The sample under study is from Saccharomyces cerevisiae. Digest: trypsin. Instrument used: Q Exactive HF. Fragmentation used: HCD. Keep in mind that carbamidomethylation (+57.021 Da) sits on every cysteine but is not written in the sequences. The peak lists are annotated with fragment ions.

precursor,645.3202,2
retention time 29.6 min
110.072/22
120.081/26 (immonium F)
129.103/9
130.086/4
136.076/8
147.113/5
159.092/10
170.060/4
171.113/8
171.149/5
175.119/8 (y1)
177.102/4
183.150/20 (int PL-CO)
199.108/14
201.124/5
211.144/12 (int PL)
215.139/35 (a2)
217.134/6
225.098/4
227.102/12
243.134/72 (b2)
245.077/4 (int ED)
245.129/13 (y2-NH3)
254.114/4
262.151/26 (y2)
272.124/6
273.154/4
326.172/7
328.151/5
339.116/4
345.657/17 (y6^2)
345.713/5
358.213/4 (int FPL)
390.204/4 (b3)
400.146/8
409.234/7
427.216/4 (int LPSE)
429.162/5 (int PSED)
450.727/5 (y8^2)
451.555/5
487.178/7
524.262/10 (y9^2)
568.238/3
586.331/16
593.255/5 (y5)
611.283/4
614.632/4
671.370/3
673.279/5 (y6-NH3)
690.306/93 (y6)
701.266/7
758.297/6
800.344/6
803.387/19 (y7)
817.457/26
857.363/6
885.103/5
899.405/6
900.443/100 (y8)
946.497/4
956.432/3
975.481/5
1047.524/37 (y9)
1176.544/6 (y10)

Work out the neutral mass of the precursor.
Computed: 1288.626 Da. Method: (m/z − 1.00728) × 2.

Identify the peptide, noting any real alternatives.
* IEFPLPSEDSR (high)

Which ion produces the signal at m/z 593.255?
The peak at m/z 593.255 belongs to y5, i.e. the last 5 residues (SEDSR), charge 1+.

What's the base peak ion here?
The annotation at m/z 900.443 is y8, which stands for the last 8 residues (PLPSEDSR), charge 1+.

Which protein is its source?
26S proteasome regulatory subunit 6A (RPT5, P33297), residues 347 to 357.